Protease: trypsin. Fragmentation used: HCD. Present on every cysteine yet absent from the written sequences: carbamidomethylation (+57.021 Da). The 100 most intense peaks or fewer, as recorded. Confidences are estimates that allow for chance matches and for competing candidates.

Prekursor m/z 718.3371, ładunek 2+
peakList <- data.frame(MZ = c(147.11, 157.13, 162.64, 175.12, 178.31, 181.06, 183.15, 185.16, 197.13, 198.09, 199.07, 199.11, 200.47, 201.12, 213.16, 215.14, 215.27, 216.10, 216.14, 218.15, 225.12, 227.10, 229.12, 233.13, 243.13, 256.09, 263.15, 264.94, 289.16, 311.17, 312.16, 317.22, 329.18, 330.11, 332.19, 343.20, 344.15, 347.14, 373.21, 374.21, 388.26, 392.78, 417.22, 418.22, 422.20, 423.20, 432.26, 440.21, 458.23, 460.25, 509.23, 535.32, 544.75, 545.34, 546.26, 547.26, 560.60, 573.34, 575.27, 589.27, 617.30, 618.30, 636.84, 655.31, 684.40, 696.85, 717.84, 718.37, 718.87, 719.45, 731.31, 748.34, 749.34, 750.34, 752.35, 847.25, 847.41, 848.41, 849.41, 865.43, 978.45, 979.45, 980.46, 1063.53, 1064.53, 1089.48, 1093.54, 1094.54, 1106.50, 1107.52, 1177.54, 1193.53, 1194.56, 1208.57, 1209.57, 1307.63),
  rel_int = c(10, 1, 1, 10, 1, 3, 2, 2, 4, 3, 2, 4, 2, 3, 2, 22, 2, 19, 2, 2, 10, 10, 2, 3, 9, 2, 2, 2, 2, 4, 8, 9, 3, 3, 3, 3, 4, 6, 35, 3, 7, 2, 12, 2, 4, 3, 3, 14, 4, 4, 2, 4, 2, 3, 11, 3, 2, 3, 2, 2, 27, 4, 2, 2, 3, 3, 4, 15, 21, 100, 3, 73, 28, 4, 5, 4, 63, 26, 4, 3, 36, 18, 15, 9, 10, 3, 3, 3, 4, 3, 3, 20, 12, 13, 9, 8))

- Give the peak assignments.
  175.12 y1, 289.16 y2, 417.22 y3, 546.26 y4, 617.30 y5, 748.34 y6, 847.41 y7, 978.45 y8, 1106.50 y9, 1193.53 y10, 243.13 b2, 458.23 b4, 589.27 b5, 731.31 y6-NH3, 1089.48 y9-NH3, 544.75 y9-H2O^2, 225.12 b2-H2O, 312.16 b3-H2O, 440.21 b4-H2O, 215.14 a2, 198.09 int SQ-H2O, 201.12 int LS, 216.10 int SQ, 311.17 int LSQ-H2O, 329.18 int LSQ, 347.14 int SQM, 216.14 a2 M+1, 618.30 y5 M+1, 749.34 y6 M+1, 848.41 y7 M+1, 979.45 y8 M+1

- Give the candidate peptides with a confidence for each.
  ELSQMVMAEQNR (99%)
Another precursor seems to contribute: KVDIDITYDPEK (2+), giving 147.11 y1, 343.20 b3, 373.21 y3, 684.40 b6, 752.35 y6, 865.43 y7, 980.46 y8, 1063.53 b9, 1093.54 y9, 1208.57 y10, 1307.63 y11